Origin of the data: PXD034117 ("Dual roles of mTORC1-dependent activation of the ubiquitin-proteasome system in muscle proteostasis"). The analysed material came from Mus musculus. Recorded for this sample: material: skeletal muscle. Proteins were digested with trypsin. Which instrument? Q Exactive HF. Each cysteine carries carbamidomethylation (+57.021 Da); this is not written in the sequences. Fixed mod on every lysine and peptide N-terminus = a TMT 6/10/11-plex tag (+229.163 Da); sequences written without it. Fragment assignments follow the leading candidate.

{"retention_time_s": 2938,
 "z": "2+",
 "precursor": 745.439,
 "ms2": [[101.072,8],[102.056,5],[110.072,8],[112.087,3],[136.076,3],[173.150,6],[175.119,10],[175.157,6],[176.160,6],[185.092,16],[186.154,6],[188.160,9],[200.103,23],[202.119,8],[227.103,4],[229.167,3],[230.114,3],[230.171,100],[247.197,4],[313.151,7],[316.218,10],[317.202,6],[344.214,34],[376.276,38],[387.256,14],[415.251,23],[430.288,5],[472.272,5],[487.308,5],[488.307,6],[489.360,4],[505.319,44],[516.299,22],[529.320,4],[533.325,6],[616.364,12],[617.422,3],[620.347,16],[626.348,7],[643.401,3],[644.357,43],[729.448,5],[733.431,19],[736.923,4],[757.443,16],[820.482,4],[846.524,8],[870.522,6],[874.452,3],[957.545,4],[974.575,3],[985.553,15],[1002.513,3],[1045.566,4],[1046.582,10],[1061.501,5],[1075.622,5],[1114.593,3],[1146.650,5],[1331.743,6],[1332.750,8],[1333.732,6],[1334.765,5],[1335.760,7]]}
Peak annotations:
  230.171 cleaved tag
  505.319 y2
  644.357 b4
  376.276 y1
  344.214 b1
  415.251 b2
  516.299 b3
  733.431 y4
  757.443 b5
  620.347 y3
  985.553 b7
  387.256 a2
  616.364 a4
  316.218 a1
  202.119 internal TQ-CO
  101.072 imm(Q)
  626.348 b4-H2O
  870.522 b6
  488.307 a3
  487.308 y2-H2O
  1075.622 y7
  102.056 imm(E)
  729.448 a5
  1146.650 y8
  736.923 parent-NH3++
  957.545 y6-NH3
  230.114 internal TQ
  974.575 y6
  1114.593 b8
Call: NATQILN(deam)EK [confident]
Mods: deamidation on N7; Explained intensity: 69%; Residues the ladder does not order: none